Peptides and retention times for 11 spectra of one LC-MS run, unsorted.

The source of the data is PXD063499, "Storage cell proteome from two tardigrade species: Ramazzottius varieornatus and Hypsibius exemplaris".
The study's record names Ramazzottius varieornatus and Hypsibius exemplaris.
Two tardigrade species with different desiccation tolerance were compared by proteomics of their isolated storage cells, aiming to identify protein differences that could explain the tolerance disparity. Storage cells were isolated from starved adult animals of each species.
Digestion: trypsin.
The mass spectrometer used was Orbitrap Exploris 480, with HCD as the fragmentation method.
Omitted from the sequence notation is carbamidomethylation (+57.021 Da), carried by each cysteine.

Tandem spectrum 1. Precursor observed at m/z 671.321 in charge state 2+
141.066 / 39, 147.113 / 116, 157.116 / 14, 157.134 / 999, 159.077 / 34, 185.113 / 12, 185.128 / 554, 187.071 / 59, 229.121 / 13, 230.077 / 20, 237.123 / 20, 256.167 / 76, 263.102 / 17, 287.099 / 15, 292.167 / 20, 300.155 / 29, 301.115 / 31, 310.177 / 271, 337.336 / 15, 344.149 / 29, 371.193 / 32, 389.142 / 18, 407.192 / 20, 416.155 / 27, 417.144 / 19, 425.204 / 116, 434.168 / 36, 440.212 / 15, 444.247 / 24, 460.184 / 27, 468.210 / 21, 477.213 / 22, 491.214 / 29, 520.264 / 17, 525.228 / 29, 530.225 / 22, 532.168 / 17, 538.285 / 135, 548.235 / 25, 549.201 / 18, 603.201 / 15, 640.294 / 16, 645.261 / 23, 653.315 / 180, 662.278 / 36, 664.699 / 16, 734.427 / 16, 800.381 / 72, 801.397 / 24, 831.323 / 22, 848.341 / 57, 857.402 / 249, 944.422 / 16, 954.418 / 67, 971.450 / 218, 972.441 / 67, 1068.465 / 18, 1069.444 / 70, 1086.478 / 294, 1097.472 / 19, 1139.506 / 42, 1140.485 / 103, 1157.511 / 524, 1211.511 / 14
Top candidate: ALADNGFDLDYK, very high, 99%
Ion assignments:
141.066 / 39 [?], 147.113 / 116 [y1], 157.116 / 14 [?], 157.134 / 999 [a2], 159.077 / 34 [internal AD-CO], 185.113 / 12 [?], 185.128 / 554 [b2], 187.071 / 59 [internal AD], 229.121 / 13 [internal DL], 230.077 / 20 [internal DN], 237.123 / 20 [?], 256.167 / 76 [b3], 263.102 / 17 [internal FD], 287.099 / 15 [internal DNG], 292.167 / 20 [y2-H2O], 300.155 / 29 [internal LAD], 301.115 / 31 [internal ADN], 310.177 / 271 [y2], 337.336 / 15 [?], 344.149 / 29 [?], 371.193 / 32 [b4], 389.142 / 18 [?], 407.192 / 20 [y3-H2O], 416.155 / 27 [?], 417.144 / 19 [?], 425.204 / 116 [y3], 434.168 / 36 [internal DNGF], 440.212 / 15 [?], 444.247 / 24 [?], 460.184 / 27 [?], 468.210 / 21 [b5-NH3], 477.213 / 22 [?], 491.214 / 29 [internal FDLD], 520.264 / 17 [?], 525.228 / 29 [b6-NH3], 530.225 / 22 [?], 532.168 / 17 [?], 538.285 / 135 [y4], 548.235 / 25 [?], 549.201 / 18 [?], 603.201 / 15 [?], 640.294 / 16 [?], 645.261 / 23 [?], 653.315 / 180 [y5], 662.278 / 36 [?], 664.699 / 16 [?], 734.427 / 16 [?], 800.381 / 72 [y6], 801.397 / 24 [?], 831.323 / 22 [?], 848.341 / 57 [?], 857.402 / 249 [y7], 944.422 / 16 [?], 954.418 / 67 [y8-NH3], 971.450 / 218 [y8], 972.441 / 67 [?], 1068.465 / 18 [y9-H2O], 1069.444 / 70 [y9-NH3], 1086.478 / 294 [y9], 1097.472 / 19 [?], 1139.506 / 42 [y10-H2O], 1140.485 / 103 [y10-NH3], 1157.511 / 524 [y10], 1211.511 / 14 [?]
Eluted at 80.3 min

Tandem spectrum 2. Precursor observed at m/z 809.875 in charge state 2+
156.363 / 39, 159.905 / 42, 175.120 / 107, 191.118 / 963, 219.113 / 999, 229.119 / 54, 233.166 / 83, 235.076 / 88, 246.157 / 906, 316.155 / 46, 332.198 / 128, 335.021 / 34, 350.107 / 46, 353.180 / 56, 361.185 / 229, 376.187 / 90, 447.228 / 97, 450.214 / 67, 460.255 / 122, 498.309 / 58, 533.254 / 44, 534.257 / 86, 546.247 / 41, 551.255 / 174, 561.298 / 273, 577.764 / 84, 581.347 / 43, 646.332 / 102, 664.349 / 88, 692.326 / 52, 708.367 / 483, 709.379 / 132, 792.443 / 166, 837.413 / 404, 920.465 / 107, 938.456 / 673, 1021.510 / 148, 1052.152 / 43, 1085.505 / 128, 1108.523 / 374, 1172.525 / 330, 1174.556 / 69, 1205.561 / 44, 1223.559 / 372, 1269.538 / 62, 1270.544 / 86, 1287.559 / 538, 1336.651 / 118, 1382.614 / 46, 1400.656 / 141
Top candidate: AFLDSM[Oxidation]TEFTVDAR, very high, 99%
Ion assignments:
156.363 / 39 [?], 159.905 / 42 [?], 175.120 / 107 [y1], 191.118 / 963 [a2], 219.113 / 999 [b2], 229.119 / 54 [internal LD], 233.166 / 83 [?], 235.076 / 88 [internal SM[Oxidation]], 246.157 / 906 [y2], 316.155 / 46 [?], 332.198 / 128 [b3], 335.021 / 34 [?], 350.107 / 46 [?], 353.180 / 56 [?], 361.185 / 229 [y3], 376.187 / 90 [internal FLD], 447.228 / 97 [b4], 450.214 / 67 [?], 460.255 / 122 [y4], 498.309 / 58 [?], 533.254 / 44 [?], 534.257 / 86 [b5], 546.247 / 41 [?], 551.255 / 174 [?], 561.298 / 273 [y5], 577.764 / 84 [y10-H2O²⁺], 581.347 / 43 [?], 646.332 / 102 [?], 664.349 / 88 [?], 692.326 / 52 [?], 708.367 / 483 [y6], 709.379 / 132 [?], 792.443 / 166 [?], 837.413 / 404 [y7], 920.465 / 107 [y8-H2O], 938.456 / 673 [y8], 1021.510 / 148 [?], 1052.152 / 43 [?], 1085.505 / 128 [y9], 1108.523 / 374 [?], 1172.525 / 330 [y10], 1174.556 / 69 [?], 1205.561 / 44 [?], 1223.559 / 372 [y11-CH4SO], 1269.538 / 62 [y11-H2O], 1270.544 / 86 [y11-NH3], 1287.559 / 538 [y11], 1336.651 / 118 [y12-CH4SO], 1382.614 / 46 [y12-H2O], 1400.656 / 141 [y12]
Eluted at 87.2 min

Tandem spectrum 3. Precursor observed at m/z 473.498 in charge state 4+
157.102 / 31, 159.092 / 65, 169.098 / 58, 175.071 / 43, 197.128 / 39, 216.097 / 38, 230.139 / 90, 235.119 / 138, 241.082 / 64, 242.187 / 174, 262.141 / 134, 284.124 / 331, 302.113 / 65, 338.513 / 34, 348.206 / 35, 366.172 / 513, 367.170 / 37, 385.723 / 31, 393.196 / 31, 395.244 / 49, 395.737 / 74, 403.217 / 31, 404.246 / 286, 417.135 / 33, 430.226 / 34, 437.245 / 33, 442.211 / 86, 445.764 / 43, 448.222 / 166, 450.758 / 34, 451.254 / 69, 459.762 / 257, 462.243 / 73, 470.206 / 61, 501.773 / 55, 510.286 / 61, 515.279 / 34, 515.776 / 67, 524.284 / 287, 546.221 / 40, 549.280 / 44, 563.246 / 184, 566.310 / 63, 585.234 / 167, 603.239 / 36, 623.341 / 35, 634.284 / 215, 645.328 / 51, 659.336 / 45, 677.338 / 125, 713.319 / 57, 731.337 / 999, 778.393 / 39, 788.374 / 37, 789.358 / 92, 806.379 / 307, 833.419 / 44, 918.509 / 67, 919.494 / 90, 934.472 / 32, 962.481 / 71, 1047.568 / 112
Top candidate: LKPHLNSQEIPADWDK, very high, 99%
Ion assignments:
157.102 / 31 [?], 159.092 / 65 [imm W], 169.098 / 58 [internal PA], 175.071 / 43 [?], 197.128 / 39 [?], 216.097 / 38 [y3-NH3²⁺], 230.139 / 90 [b4-NH3²⁺], 235.119 / 138 [internal PH], 241.082 / 64 [?], 242.187 / 174 [b2], 262.141 / 134 [y2], 284.124 / 331 [internal PAD], 302.113 / 65 [internal DW], 338.513 / 34 [?], 348.206 / 35 [internal PHL], 366.172 / 513 [y6²⁺], 367.170 / 37 [?], 385.723 / 31 [?], 393.196 / 31 [?], 395.244 / 49 [?], 395.737 / 74 [b7²⁺], 403.217 / 31 [?], 404.246 / 286 [?], 417.135 / 33 [?], 430.226 / 34 [?], 437.245 / 33 [?], 442.211 / 86 [?], 445.764 / 43 [?], 448.222 / 166 [y3], 450.758 / 34 [b8-H2O²⁺], 451.254 / 69 [b8-NH3²⁺], 459.762 / 257 [b8²⁺], 462.243 / 73 [internal PHLN], 470.206 / 61 [internal PADW], 501.773 / 55 [?], 510.286 / 61 [?], 515.279 / 34 [b9-H2O²⁺], 515.776 / 67 [?], 524.284 / 287 [b9²⁺], 546.221 / 40 [y4-NH3], 549.280 / 44 [internal PHLNS], 563.246 / 184 [y4], 566.310 / 63 [?], 585.234 / 167 [internal PADWD], 603.239 / 36 [?], 623.341 / 35 [?], 634.284 / 215 [y5], 645.328 / 51 [?], 659.336 / 45 [?], 677.338 / 125 [internal PHLNSQ], 713.319 / 57 [?], 731.337 / 999 [y6], 778.393 / 39 [?], 788.374 / 37 [?], 789.358 / 92 [?], 806.379 / 307 [?], 833.419 / 44 [?], 918.509 / 67 [b8], 919.494 / 90 [?], 934.472 / 32 [?], 962.481 / 71 [?], 1047.568 / 112 [b9]
Eluted at 56.3 min

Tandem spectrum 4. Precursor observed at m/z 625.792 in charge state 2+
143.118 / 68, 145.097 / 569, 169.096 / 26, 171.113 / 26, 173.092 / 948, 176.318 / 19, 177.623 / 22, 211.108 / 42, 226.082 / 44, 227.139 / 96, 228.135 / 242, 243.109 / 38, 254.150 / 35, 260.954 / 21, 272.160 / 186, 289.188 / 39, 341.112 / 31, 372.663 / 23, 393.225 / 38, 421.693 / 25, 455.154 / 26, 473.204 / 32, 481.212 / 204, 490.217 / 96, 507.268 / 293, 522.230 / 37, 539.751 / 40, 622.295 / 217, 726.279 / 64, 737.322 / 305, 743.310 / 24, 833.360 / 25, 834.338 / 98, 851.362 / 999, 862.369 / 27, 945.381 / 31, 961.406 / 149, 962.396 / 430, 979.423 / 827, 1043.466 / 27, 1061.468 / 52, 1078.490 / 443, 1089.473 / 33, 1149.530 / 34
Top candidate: TAVQNDDNRFA, very high, 99%
Ion assignments:
143.118 / 68 [internal AV-CO], 145.097 / 569 [a2], 169.096 / 26 [?], 171.113 / 26 [internal AV], 173.092 / 948 [b2], 176.318 / 19 [?], 177.623 / 22 [?], 211.108 / 42 [?], 226.082 / 44 [?], 227.139 / 96 [?], 228.135 / 242 [internal VQ], 243.109 / 38 [internal QN], 254.150 / 35 [b3-H2O], 260.954 / 21 [?], 272.160 / 186 [b3], 289.188 / 39 [?], 341.112 / 31 [?], 372.663 / 23 [?], 393.225 / 38 [y3], 421.693 / 25 [?], 455.154 / 26 [?], 473.204 / 32 [?], 481.212 / 204 [y8-H2O²⁺], 490.217 / 96 [y8²⁺], 507.268 / 293 [y4], 522.230 / 37 [?], 539.751 / 40 [y9²⁺], 622.295 / 217 [y5], 726.279 / 64 [?], 737.322 / 305 [y6], 743.310 / 24 [?], 833.360 / 25 [y7-H2O], 834.338 / 98 [y7-NH3], 851.362 / 999 [y7], 862.369 / 27 [?], 945.381 / 31 [?], 961.406 / 149 [y8-H2O], 962.396 / 430 [y8-NH3], 979.423 / 827 [y8], 1043.466 / 27 [?], 1061.468 / 52 [y9-NH3], 1078.490 / 443 [y9], 1089.473 / 33 [?], 1149.530 / 34 [y10]
Eluted at 36.6 min

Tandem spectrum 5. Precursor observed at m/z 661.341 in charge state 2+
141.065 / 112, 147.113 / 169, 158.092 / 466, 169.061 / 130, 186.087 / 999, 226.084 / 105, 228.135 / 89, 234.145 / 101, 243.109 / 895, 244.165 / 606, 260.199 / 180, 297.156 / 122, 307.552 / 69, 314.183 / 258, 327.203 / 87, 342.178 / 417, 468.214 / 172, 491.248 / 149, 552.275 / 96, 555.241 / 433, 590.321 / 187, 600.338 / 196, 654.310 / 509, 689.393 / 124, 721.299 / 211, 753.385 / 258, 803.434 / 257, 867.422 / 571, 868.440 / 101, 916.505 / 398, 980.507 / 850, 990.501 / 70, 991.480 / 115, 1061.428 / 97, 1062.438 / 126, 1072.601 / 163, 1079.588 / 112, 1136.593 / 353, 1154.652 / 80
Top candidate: NAGVLNVVSSM[Oxidation]SK, very high, 99%
Ion assignments:
141.065 / 112 [?], 147.113 / 169 [y1], 158.092 / 466 [a2], 169.061 / 130 [b2-NH3], 186.087 / 999 [b2], 226.084 / 105 [b3-NH3], 228.135 / 89 [internal LN], 234.145 / 101 [y2], 243.109 / 895 [b3], 244.165 / 606 [?], 260.199 / 180 [?], 297.156 / 122 [?], 307.552 / 69 [?], 314.183 / 258 [a4], 327.203 / 87 [internal VLN], 342.178 / 417 [b4], 468.214 / 172 [y4], 491.248 / 149 [y5-CH4SO], 552.275 / 96 [b6-NH3], 555.241 / 433 [y5], 590.321 / 187 [?], 600.338 / 196 [?], 654.310 / 509 [y6], 689.393 / 124 [?], 721.299 / 211 [?], 753.385 / 258 [y7], 803.434 / 257 [?], 867.422 / 571 [y8], 868.440 / 101 [?], 916.505 / 398 [y9-CH4SO], 980.507 / 850 [y9], 990.501 / 70 [?], 991.480 / 115 [?], 1061.428 / 97 [?], 1062.438 / 126 [?], 1072.601 / 163 [y11-CH4SO], 1079.588 / 112 [y10], 1136.593 / 353 [y11], 1154.652 / 80 [?]
Eluted at 55.5 min

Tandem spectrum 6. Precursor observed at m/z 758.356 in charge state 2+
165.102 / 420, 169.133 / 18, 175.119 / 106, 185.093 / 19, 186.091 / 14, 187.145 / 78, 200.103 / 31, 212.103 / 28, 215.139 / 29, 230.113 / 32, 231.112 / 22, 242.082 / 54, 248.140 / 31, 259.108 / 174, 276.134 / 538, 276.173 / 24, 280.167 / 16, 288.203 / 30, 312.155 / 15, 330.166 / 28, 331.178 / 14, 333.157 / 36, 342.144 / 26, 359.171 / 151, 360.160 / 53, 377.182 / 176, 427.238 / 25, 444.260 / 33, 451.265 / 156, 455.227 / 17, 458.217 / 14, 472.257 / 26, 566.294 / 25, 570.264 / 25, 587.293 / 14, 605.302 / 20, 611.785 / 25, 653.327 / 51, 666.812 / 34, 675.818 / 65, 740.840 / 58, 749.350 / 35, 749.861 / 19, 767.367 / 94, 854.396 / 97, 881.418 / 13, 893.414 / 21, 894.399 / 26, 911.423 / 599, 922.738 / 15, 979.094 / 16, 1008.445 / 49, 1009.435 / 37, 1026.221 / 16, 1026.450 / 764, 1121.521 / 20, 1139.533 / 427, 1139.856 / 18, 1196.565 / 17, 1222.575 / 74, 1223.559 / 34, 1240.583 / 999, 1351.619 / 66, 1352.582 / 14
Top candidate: FQTLDGSNSDYLR, very high, 99%
Ion assignments:
165.102 / 420 [?], 169.133 / 18 [?], 175.119 / 106 [y1], 185.093 / 19 [?], 186.091 / 14 [?], 187.145 / 78 [internal TL-CO], 200.103 / 31 [?], 212.103 / 28 [internal QT-H2O], 215.139 / 29 [internal TL], 230.113 / 32 [internal QT], 231.112 / 22 [?], 242.082 / 54 [?], 248.140 / 31 [a2], 259.108 / 174 [b2-NH3], 276.134 / 538 [b2], 276.173 / 24 [?], 280.167 / 16 [?], 288.203 / 30 [y2], 312.155 / 15 [internal TLD-H2O], 330.166 / 28 [internal TLD], 331.178 / 14 [?], 333.157 / 36 [?], 342.144 / 26 [?], 359.171 / 151 [b3-H2O], 360.160 / 53 [?], 377.182 / 176 [b3], 427.238 / 25 [?], 444.260 / 33 [?], 451.265 / 156 [y3], 455.227 / 17 [?], 458.217 / 14 [?], 472.257 / 26 [b4-H2O], 566.294 / 25 [y4], 570.264 / 25 [?], 587.293 / 14 [?], 605.302 / 20 [?], 611.785 / 25 [y11-H2O²⁺], 653.327 / 51 [y5], 666.812 / 34 [?], 675.818 / 65 [y12-H2O²⁺], 740.840 / 58 [?], 749.350 / 35 [b7], 749.861 / 19 [?], 767.367 / 94 [y6], 854.396 / 97 [y7], 881.418 / 13 [?], 893.414 / 21 [y8-H2O], 894.399 / 26 [y8-NH3], 911.423 / 599 [y8], 922.738 / 15 [?], 979.094 / 16 [?], 1008.445 / 49 [y9-H2O], 1009.435 / 37 [?], 1026.221 / 16 [?], 1026.450 / 764 [y9], 1121.521 / 20 [y10-H2O], 1139.533 / 427 [y10], 1139.856 / 18 [?], 1196.565 / 17 [?], 1222.575 / 74 [y11-H2O], 1223.559 / 34 [y11-NH3], 1240.583 / 999 [y11], 1351.619 / 66 [y12-NH3], 1352.582 / 14 [?]
Eluted at 71.6 min

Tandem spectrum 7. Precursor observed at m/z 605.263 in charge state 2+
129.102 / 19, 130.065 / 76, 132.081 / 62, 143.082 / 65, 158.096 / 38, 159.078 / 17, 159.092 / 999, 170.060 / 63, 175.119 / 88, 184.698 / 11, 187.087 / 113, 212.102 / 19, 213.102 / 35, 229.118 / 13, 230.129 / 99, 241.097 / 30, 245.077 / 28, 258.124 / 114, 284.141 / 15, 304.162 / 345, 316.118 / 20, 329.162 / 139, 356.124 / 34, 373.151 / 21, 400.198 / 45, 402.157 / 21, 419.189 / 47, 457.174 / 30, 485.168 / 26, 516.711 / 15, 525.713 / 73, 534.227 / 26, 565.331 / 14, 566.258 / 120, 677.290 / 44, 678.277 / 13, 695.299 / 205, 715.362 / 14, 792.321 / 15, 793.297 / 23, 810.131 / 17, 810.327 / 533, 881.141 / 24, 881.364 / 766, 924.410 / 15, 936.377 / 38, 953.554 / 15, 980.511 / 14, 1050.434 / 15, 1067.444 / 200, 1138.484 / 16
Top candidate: AAWADEFDER, very high, 99%
Ion assignments:
129.102 / 19 [?], 130.065 / 76 [?], 132.081 / 62 [?], 143.082 / 65 [b2], 158.096 / 38 [?], 159.078 / 17 [?], 159.092 / 999 [imm W], 170.060 / 63 [?], 175.119 / 88 [y1], 184.698 / 11 [?], 187.087 / 113 [?], 212.102 / 19 [?], 213.102 / 35 [?], 229.118 / 13 [?], 230.129 / 99 [internal AW-CO], 241.097 / 30 [?], 245.077 / 28 [internal DE], 258.124 / 114 [internal AW], 284.141 / 15 [?], 304.162 / 345 [y2], 316.118 / 20 [?], 329.162 / 139 [b3], 356.124 / 34 [?], 373.151 / 21 [internal WAD], 400.198 / 45 [b4], 402.157 / 21 [?], 419.189 / 47 [y3], 457.174 / 30 [?], 485.168 / 26 [?], 516.711 / 15 [?], 525.713 / 73 [y8-NH3²⁺], 534.227 / 26 [y8²⁺], 565.331 / 14 [?], 566.258 / 120 [y4], 677.290 / 44 [y5-H2O], 678.277 / 13 [y5-NH3], 695.299 / 205 [y5], 715.362 / 14 [?], 792.321 / 15 [y6-H2O], 793.297 / 23 [y6-NH3], 810.131 / 17 [?], 810.327 / 533 [y6], 881.141 / 24 [?], 881.364 / 766 [y7], 924.410 / 15 [?], 936.377 / 38 [?], 953.554 / 15 [?], 980.511 / 14 [?], 1050.434 / 15 [?], 1067.444 / 200 [y8], 1138.484 / 16 [y9]
Eluted at 73.5 min

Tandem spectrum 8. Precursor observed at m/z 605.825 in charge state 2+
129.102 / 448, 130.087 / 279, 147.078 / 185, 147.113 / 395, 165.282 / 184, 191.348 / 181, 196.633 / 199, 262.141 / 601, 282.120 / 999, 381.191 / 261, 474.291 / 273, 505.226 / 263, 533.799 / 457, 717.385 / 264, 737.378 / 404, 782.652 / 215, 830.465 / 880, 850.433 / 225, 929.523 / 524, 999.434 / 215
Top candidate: SGHVIQDIVDK, very high, 99%
Ion assignments:
129.102 / 448 [y1-H2O], 130.087 / 279 [y1-NH3], 147.078 / 185 [?], 147.113 / 395 [y1], 165.282 / 184 [?], 191.348 / 181 [?], 196.633 / 199 [?], 262.141 / 601 [y2], 282.120 / 999 [b3], 381.191 / 261 [b4], 474.291 / 273 [y4], 505.226 / 263 [?], 533.799 / 457 [y9²⁺], 717.385 / 264 [y6], 737.378 / 404 [?], 782.652 / 215 [?], 830.465 / 880 [y7], 850.433 / 225 [b8], 929.523 / 524 [y8], 999.434 / 215 [?]
Eluted at 46.4 min

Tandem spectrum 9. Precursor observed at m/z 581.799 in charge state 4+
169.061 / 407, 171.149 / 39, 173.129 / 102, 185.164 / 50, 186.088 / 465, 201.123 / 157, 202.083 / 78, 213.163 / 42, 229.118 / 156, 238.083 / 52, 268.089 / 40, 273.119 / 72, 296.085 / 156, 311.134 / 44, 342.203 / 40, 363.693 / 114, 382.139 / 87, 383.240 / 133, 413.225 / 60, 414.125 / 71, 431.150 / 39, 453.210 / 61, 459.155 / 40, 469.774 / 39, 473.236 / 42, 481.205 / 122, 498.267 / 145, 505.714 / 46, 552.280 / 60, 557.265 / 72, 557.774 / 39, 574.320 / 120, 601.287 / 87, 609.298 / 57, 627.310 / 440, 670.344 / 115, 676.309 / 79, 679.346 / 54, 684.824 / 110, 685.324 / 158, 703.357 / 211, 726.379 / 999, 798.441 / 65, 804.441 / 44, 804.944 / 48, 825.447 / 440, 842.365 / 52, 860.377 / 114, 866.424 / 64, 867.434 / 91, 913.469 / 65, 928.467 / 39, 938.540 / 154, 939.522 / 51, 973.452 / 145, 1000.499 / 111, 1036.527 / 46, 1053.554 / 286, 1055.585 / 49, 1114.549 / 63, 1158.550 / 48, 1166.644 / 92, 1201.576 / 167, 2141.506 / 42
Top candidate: GQSNSDKPGSSIIDLVVEDHVK, very high, 99%
Ion assignments:
169.061 / 407 [b2-NH3], 171.149 / 39 [?], 173.129 / 102 [internal SI-CO], 185.164 / 50 [?], 186.088 / 465 [b2], 201.123 / 157 [internal SI], 202.083 / 78 [internal SN], 213.163 / 42 [?], 229.118 / 156 [internal ID], 238.083 / 52 [?], 268.089 / 40 [?], 273.119 / 72 [b3], 296.085 / 156 [?], 311.134 / 44 [?], 342.203 / 40 [internal IID], 363.693 / 114 [y6²⁺], 382.139 / 87 [internal EDH], 383.240 / 133 [y3], 413.225 / 60 [y7²⁺], 414.125 / 71 [?], 431.150 / 39 [?], 453.210 / 61 [?], 459.155 / 40 [?], 469.774 / 39 [y8²⁺], 473.236 / 42 [?], 481.205 / 122 [internal VEDH], 498.267 / 145 [y4], 505.714 / 46 [?], 552.280 / 60 [?], 557.265 / 72 [?], 557.774 / 39 [?], 574.320 / 120 [?], 601.287 / 87 [?], 609.298 / 57 [y5-H2O], 627.310 / 440 [y5], 670.344 / 115 [?], 676.309 / 79 [?], 679.346 / 54 [?], 684.824 / 110 [b14-H2O²⁺], 685.324 / 158 [b14-H2O²⁺ 13C], 703.357 / 211 [?], 726.379 / 999 [y6], 798.441 / 65 [?], 804.441 / 44 [y15²⁺], 804.944 / 48 [y15²⁺ 13C], 825.447 / 440 [y7], 842.365 / 52 [?], 860.377 / 114 [?], 866.424 / 64 [?], 867.434 / 91 [?], 913.469 / 65 [?], 928.467 / 39 [?], 938.540 / 154 [y8], 939.522 / 51 [?], 973.452 / 145 [?], 1000.499 / 111 [?], 1036.527 / 46 [y9-NH3], 1053.554 / 286 [y9], 1055.585 / 49 [?], 1114.549 / 63 [?], 1158.550 / 48 [b12], 1166.644 / 92 [y10], 1201.576 / 167 [?], 2141.506 / 42 [?]
Eluted at 80.7 min

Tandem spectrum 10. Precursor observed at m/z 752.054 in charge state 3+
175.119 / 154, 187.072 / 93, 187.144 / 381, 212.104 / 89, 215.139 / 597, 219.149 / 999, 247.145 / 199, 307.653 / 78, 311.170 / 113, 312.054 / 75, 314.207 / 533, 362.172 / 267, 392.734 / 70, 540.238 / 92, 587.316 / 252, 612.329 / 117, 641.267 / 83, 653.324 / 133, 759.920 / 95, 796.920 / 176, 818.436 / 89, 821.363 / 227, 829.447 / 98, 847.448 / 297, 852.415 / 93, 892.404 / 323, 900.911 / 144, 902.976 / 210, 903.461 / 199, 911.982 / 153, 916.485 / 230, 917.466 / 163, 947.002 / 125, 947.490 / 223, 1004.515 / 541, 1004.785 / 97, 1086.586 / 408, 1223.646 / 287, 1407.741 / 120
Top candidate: FVDAQTGQALHGLSIEPLSDR, very high, 99%
Ion assignments:
175.119 / 154 [y1], 187.072 / 93 [internal DA], 187.144 / 381 [?], 212.104 / 89 [?], 215.139 / 597 [?], 219.149 / 999 [a2], 247.145 / 199 [b2], 307.653 / 78 [?], 311.170 / 113 [?], 312.054 / 75 [?], 314.207 / 533 [internal LSI], 362.172 / 267 [b3], 392.734 / 70 [?], 540.238 / 92 [?], 587.316 / 252 [y5], 612.329 / 117 [y11²⁺], 641.267 / 83 [?], 653.324 / 133 [?], 759.920 / 95 [?], 796.920 / 176 [y15²⁺], 818.436 / 89 [?], 821.363 / 227 [?], 829.447 / 98 [y7], 847.448 / 297 [y16²⁺], 852.415 / 93 [?], 892.404 / 323 [?], 900.911 / 144 [?], 902.976 / 210 [y17-NH3²⁺], 903.461 / 199 [?], 911.982 / 153 [?], 916.485 / 230 [y8], 917.466 / 163 [?], 947.002 / 125 [y18²⁺], 947.490 / 223 [?], 1004.515 / 541 [y19²⁺], 1004.785 / 97 [?], 1086.586 / 408 [y10], 1223.646 / 287 [y11], 1407.741 / 120 [?]
Eluted at 85.3 min

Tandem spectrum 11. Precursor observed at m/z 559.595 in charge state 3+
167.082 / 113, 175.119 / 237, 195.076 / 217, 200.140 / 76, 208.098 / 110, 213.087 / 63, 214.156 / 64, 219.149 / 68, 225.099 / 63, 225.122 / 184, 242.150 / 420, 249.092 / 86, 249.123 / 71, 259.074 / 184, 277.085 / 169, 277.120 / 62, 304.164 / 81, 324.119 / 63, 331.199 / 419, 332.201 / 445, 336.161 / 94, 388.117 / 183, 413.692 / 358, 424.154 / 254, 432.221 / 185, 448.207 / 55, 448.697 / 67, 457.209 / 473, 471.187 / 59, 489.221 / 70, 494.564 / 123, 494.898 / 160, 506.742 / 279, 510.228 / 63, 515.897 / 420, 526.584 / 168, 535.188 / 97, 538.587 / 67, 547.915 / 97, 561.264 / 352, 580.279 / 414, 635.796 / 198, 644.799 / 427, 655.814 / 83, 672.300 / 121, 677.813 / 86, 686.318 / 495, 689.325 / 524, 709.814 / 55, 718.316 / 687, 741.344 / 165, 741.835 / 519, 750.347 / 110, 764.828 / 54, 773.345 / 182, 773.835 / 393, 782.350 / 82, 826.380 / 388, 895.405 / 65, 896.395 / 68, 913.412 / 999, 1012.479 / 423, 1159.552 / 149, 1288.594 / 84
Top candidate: IQM[Oxidation]EFVSHQEQER, very high, 99%
Ion assignments:
167.082 / 113 [?], 175.119 / 237 [y1], 195.076 / 217 [?], 200.140 / 76 [?], 208.098 / 110 [y3-NH3²⁺], 213.087 / 63 [?], 214.156 / 64 [a2], 219.149 / 68 [?], 225.099 / 63 [internal SH], 225.122 / 184 [b2-NH3], 242.150 / 420 [b2], 249.092 / 86 [internal M[Oxidation]E-CO], 249.123 / 71 [internal EF-CO], 259.074 / 184 [internal M[Oxidation]E-H2O], 277.085 / 169 [internal M[Oxidation]E], 277.120 / 62 [internal EF], 304.164 / 81 [y2], 324.119 / 63 [?], 331.199 / 419 [?], 332.201 / 445 [?], 336.161 / 94 [y5-H2O²⁺], 388.117 / 183 [?], 413.692 / 358 [y6²⁺], 424.154 / 254 [internal M[Oxidation]EF], 432.221 / 185 [y3], 448.207 / 55 [y7-H2O²⁺], 448.697 / 67 [y7-NH3²⁺], 457.209 / 473 [y7²⁺], 471.187 / 59 [?], 489.221 / 70 [?], 494.564 / 123 [?], 494.898 / 160 [?], 506.742 / 279 [y8²⁺], 510.228 / 63 [?], 515.897 / 420 [?], 526.584 / 168 [?], 535.188 / 97 [?], 538.587 / 67 [?], 547.915 / 97 [?], 561.264 / 352 [y4], 580.279 / 414 [y9²⁺], 635.796 / 198 [y10-H2O²⁺], 644.799 / 427 [y10²⁺], 655.814 / 83 [?], 672.300 / 121 [y5-NH3], 677.813 / 86 [?], 686.318 / 495 [y11-CH4SO²⁺], 689.325 / 524 [y5], 709.814 / 55 [y11-NH3²⁺], 718.316 / 687 [y11²⁺], 741.344 / 165 [?], 741.835 / 519 [?], 750.347 / 110 [y12-CH4SO²⁺], 764.828 / 54 [?], 773.345 / 182 [y12-H2O²⁺], 773.835 / 393 [y12-NH3²⁺], 782.350 / 82 [y12²⁺], 826.380 / 388 [y6], 895.405 / 65 [y7-H2O], 896.395 / 68 [y7-NH3], 913.412 / 999 [y7], 1012.479 / 423 [y8], 1159.552 / 149 [y9], 1288.594 / 84 [y10]
Eluted at 34.5 min